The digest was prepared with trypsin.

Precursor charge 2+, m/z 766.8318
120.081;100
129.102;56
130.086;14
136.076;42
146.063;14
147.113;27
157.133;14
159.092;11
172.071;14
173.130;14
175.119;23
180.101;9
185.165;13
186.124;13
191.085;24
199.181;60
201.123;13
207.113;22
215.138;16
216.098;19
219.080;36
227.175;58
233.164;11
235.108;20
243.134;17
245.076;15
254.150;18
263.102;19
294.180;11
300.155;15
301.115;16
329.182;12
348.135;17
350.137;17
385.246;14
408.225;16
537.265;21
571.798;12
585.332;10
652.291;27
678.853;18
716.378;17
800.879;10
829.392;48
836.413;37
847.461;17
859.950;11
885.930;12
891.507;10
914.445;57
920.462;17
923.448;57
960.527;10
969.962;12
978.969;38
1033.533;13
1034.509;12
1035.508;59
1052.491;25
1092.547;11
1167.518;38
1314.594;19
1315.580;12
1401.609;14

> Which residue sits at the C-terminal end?
K, lysine.

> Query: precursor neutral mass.
Take the m/z, subtract 1.00728, multiply what remains by 2, and you get 1531.649 Da.

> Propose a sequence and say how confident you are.
- MSFDESALDENFK (99%)

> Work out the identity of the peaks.
147.113	y1+
294.180	y2+
408.225	y3+
537.265	y4+
652.291	y5+
836.413	y7+
923.448	y8+
1052.491	y9+
1167.518	y10+
1314.594	y11+
1401.609	y12+
219.080	b2+
129.102	y1-H2O+
130.086	y1-NH3+
348.135	b3-H2O+
191.085	a2+
300.155	internal ALD
350.137	internal SFD
120.081	immonium F

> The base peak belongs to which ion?
You are looking at immonium F at m/z 120.081, which corresponds to the immonium ion of phenylalanine.

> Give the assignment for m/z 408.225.
m/z 408.225, ion y3+, the last 3 residues (NFK), charge 1+.